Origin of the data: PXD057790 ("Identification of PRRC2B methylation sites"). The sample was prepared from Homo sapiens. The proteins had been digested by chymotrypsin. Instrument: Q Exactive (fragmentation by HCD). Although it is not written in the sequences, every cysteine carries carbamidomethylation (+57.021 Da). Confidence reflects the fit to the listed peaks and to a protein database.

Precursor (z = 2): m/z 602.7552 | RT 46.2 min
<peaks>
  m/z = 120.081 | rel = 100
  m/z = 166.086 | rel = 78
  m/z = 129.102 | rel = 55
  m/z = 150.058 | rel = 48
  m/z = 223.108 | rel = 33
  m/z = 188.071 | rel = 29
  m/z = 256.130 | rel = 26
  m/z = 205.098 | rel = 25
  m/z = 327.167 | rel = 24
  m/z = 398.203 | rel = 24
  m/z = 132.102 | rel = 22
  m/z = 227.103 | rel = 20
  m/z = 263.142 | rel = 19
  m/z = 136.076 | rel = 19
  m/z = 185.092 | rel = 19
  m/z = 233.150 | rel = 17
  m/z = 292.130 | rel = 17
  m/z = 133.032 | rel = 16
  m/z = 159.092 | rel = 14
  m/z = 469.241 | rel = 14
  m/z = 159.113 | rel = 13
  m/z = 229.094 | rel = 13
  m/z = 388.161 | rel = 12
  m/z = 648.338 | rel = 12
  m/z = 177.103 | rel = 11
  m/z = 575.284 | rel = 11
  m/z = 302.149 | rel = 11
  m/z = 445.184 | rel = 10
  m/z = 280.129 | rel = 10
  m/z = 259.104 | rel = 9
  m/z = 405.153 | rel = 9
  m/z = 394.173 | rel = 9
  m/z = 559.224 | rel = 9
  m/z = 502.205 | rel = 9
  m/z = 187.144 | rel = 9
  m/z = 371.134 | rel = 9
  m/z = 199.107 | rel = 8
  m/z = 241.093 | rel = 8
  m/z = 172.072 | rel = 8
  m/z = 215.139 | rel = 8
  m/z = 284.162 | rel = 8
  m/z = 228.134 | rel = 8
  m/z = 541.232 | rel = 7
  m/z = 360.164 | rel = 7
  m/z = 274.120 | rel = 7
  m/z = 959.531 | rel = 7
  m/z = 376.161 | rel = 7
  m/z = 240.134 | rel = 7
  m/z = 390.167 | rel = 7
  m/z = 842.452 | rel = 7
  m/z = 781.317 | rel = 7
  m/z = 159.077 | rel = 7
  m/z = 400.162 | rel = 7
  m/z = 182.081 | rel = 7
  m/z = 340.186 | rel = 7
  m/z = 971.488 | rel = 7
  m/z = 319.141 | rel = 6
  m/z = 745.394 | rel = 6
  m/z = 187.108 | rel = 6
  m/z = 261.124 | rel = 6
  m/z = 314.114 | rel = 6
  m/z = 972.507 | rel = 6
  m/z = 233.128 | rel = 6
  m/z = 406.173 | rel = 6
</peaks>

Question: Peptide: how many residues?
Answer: The peptide is 15 residues long.

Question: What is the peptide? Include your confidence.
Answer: GGGSFGGGSFGGGGF (0.99)

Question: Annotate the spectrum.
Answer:
imm(F): 120.081
y1: 166.086
b3: 172.072
y2-H2O: 205.098
y2: 223.108
internal-GGGG: 229.094
b4-H2O: 241.093
b4: 259.104
internal-GSF-H2O: 274.120
y3: 280.129
internal-GSF: 292.130
y4-H2O: 319.141
b5-H2O: 388.161
y5: 394.173
b5: 406.173
b6-H2O: 445.184
b7-H2O: 502.205
b8-H2O: 559.224

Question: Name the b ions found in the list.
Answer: b3, b4 and b5.

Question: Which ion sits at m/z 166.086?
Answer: That peak, m/z 166.086, is y1: the last residue (F), charge 1+.